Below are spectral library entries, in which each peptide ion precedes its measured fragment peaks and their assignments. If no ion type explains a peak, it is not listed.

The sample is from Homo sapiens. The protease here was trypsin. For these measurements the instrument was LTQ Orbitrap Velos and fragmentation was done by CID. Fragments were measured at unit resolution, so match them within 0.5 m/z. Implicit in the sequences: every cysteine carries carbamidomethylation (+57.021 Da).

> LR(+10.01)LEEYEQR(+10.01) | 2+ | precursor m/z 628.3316
263.20	192 b2-NH3
280.23	123 b2
313.24	713 y2
522.25	384 b4
651.33	428 b5
652.39	180 b5+i
734.33	412 y5
735.39	138 y5+i
797.44	107 b6-NH3
814.40	282 b6
863.39	296 y6
943.42	1000 b7
944.41	503 b7+i
976.33	487 y7
977.41	379 y7+i
1071.48	206 b8
Confidence: high

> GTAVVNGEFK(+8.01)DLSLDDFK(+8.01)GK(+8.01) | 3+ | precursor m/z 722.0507
495.14	90 y4
610.38	101 y5
611.26	36 y5+i
645.64	103 y11^2 or y17^3
669.61	164 y18^3
811.79	107 y14^2
838.49	121 y7
839.55	39 y7+i
860.24	90 y15-H2O^2 or y15-NH3^2
869.10	607 y15^2
909.29	86 b17^2 or y16-H2O^2
918.64	1000 y16^2
925.36	165 y8
926.38	69 y8+i
968.17	384 y17^2
1003.67	195 y18^2
1038.52	41 y9
1153.62	41 y10
1154.59	31 y10+i
Confidence: high

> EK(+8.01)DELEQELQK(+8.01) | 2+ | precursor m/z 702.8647
492.25	259 b4-H2O
525.21	268 y4
605.31	369 b5-H2O
638.50	329 y10^2
653.20	562 y5
782.43	1000 y6
783.43	310 y6+i
895.42	666 y7
896.43	269 y7+i
1024.53	313 y8
1139.50	761 y9
1140.49	493 y9+i
Confidence: high